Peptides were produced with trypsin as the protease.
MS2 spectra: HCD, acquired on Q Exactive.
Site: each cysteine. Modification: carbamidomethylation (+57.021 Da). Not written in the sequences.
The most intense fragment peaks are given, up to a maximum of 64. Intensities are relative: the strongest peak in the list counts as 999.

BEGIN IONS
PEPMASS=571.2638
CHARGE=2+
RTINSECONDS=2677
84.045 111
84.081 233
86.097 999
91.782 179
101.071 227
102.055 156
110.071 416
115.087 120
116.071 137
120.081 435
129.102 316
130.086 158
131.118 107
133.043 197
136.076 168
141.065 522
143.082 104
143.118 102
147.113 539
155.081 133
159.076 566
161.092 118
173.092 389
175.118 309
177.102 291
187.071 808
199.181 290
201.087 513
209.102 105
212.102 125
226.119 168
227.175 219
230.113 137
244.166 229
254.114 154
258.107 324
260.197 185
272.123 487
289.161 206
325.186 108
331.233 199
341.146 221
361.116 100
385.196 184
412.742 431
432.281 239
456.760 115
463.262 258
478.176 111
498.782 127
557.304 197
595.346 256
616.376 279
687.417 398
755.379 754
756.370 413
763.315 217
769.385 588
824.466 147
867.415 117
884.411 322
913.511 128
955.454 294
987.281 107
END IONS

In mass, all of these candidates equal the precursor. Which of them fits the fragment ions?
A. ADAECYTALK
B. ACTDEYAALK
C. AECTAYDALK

The answer is ADAECYTALK, option A.

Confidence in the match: 0.99
Explained peaks: y1+ 147.113; y2+ 260.197; y3+ 331.233; y4+ 432.281; y5+ 595.346; y6+ 755.379; y7+ 884.411; y8+ 955.454; b2+ 187.071; b3+ 258.107; y1-H2O+ 129.102; y1-NH3+ 130.086; a2+ 159.076; a3+ 230.113; internal AEC 361.116; imm E-H2O 84.045; imm K-NH3 84.081; imm L/I 86.097; imm E 102.055; imm C(cam) 133.043; imm Y 136.076